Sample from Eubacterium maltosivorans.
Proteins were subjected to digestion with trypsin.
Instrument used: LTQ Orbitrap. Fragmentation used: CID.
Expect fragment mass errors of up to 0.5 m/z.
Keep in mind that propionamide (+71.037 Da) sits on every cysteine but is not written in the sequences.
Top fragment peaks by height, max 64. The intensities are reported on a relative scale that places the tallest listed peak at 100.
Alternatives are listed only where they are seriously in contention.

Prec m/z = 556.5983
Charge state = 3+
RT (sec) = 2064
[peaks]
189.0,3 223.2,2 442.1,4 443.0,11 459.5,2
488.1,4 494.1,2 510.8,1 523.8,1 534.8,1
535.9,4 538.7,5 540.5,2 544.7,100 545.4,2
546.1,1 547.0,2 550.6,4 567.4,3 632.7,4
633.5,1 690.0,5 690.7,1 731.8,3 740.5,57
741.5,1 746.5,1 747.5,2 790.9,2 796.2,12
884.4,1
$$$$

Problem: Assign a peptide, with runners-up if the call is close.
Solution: STTNMSEEDIDKAVK
Est. probability: 99%

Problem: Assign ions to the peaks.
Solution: b2 = 189.0; y13^3+ = 494.1; precursor-18^3+ = 550.6; y10^2+ = 567.4; y11^2+ = 632.7; y12^2+ = 690.0; y13^2+ = 740.5

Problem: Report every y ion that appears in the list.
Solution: y10, y11, y12 and y13.

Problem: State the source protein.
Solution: Chaperone protein DnaK (dnaK, A0A4P9CEY8), residues 476 to 490.